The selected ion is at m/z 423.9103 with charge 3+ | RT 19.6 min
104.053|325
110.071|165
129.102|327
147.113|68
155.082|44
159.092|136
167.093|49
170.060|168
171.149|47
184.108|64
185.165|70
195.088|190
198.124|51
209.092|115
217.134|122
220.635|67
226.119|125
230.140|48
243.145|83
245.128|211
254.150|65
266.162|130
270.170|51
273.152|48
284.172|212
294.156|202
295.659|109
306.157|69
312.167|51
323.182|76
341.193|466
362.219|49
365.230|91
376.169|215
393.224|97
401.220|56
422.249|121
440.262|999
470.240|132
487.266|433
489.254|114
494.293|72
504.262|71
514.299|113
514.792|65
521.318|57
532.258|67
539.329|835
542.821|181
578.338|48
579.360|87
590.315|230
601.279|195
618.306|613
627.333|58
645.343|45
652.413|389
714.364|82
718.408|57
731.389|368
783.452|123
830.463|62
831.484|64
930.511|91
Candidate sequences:
1. NKPFMLVVGHK, probability 99%
Elemental formula: C59H96N16O13S; Intensity explained: 78%; Protein: Sulfatase (Amuc_1033, B2UQX4); Position in protein: 208-218; Neutral mass: 1268.709 Da; Order not fixed by the main ion series: P3-F4
Fragment annotation: y4 at 440.262 | y5 at 539.329 | b5 at 618.306 | y3 at 341.193 | b4 at 487.266 | y6 at 652.413 | b6 at 731.389 | y1-H2O at 129.102 | Imm-M at 104.053 | a5 at 590.315 | internal-PFM at 376.169 | y2 at 284.172 | internal-PF at 245.128 | internal-VGH at 294.156 | b5-NH3 at 601.279 | internal-GH at 195.088 | Imm-H at 110.071 | b4-NH3 at 470.240 | y2-H2O at 266.162 | b2-NH3 at 226.119 | y7 at 783.452 | internal-PF-CO at 217.134 | y4-H2O at 422.249 | internal-PFML at 489.254 | internal-VVGH at 393.224 | b2 at 243.145 | b6-NH3 at 714.364 | y3-H2O at 323.182 | internal-KPFM at 504.262 | y1 at 147.113 | y4++ at 220.635 | b7 at 830.463 | y5++ at 270.170 | internal-GH-CO at 167.093 | y10++ at 578.338

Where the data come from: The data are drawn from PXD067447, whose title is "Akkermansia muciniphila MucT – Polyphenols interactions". The specimen is from Akkermansia muciniphila ATCC BAA-835. The sample: strain: MucT (ATCC BAA-835); material: cells; medium: basal medium; treatment: vehicle control; time: 21 h. Cleaved with trypsin. The measurements used Orbitrap Exploris 480 as the mass spectrometer and HCD for fragmentation.